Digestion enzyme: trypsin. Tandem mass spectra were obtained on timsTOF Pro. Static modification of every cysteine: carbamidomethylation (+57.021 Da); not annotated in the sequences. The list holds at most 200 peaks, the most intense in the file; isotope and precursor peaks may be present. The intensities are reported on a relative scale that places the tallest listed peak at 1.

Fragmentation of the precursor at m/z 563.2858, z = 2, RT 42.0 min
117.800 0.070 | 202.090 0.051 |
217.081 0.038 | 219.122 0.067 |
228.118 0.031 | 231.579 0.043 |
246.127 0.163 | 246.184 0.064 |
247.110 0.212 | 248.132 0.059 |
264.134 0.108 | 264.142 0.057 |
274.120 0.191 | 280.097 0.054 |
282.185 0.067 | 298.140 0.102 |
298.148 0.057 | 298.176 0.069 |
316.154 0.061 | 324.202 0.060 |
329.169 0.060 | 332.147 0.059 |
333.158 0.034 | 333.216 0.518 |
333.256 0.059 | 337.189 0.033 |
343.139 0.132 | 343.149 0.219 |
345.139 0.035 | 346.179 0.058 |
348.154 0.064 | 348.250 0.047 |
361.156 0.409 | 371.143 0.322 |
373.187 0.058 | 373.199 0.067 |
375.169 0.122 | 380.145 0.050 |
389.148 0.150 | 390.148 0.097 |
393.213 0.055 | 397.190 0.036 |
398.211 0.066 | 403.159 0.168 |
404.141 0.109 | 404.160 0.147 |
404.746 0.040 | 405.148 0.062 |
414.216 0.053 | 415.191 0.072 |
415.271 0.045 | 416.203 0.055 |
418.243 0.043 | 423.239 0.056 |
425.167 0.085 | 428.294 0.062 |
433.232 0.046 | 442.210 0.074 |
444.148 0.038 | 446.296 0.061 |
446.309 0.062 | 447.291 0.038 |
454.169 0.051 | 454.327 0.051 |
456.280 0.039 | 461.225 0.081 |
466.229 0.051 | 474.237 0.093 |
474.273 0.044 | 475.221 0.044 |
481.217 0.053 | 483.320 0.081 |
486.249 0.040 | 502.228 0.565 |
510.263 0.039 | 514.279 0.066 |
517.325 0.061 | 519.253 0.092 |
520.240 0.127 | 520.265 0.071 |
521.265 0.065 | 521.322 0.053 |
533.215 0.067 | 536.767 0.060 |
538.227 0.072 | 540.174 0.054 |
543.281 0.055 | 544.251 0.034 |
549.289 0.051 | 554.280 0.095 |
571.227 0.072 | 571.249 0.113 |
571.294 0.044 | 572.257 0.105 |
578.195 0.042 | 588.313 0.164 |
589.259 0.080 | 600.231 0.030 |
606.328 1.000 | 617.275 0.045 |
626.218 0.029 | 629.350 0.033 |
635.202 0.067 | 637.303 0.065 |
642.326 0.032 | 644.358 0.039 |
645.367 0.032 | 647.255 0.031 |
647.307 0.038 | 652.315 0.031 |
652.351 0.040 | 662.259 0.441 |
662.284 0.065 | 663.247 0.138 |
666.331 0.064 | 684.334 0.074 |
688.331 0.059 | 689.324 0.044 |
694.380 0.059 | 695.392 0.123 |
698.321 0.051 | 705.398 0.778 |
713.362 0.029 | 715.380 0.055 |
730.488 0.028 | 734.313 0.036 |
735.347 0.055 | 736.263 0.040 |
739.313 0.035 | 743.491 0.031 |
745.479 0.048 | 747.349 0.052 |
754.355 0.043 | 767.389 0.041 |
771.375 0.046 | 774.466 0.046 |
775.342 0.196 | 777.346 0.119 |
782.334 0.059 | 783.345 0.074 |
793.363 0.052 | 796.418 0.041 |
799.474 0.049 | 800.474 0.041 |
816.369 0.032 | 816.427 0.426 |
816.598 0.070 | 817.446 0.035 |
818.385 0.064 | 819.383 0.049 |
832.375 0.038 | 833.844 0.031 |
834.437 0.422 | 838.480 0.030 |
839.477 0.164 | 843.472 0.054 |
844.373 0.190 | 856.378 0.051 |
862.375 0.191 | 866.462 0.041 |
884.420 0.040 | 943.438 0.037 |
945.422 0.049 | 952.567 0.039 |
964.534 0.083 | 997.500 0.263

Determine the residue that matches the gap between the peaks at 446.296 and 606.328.
Observed 160.032, residue mass 160.031, matched to cysteine (C) with carbamidomethylation.

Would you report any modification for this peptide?
No, none.

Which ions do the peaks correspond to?
m/z 246.184: y2
m/z 333.216: y3
m/z 446.296: y4
m/z 606.328: y5
m/z 705.398: y6
m/z 834.437: y7
m/z 997.500: y8
m/z 520.240: b4
m/z 793.363: b6
m/z 428.294: y4-H2O
m/z 588.313: y5-H2O
m/z 816.427: y7-H2O
m/z 274.120: b2-H2O
m/z 403.159: b3-H2O
m/z 404.141: b3-NH3
m/z 502.228: b4-H2O
m/z 662.259: b5-H2O
m/z 663.247: b5-NH3
m/z 775.342: b6-H2O
m/z 862.375: b7-H2O
m/z 264.134: a2
m/z 554.280: prec-H2O++
m/z 361.156: int. CLS
m/z 389.148: int. EVC
m/z 405.148: b3-NH3 isotope

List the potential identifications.
QYEVCLSVK [0.99]

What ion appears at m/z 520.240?
m/z 520.240 is b4: the first 4 residues (QYEV), charge 1+.

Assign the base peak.
At m/z 606.328 the ion is y5, which denotes the last 5 residues (CLSVK), charge 1+.

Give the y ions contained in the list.
y2, y3, y4, y5, y6, y7 and y8.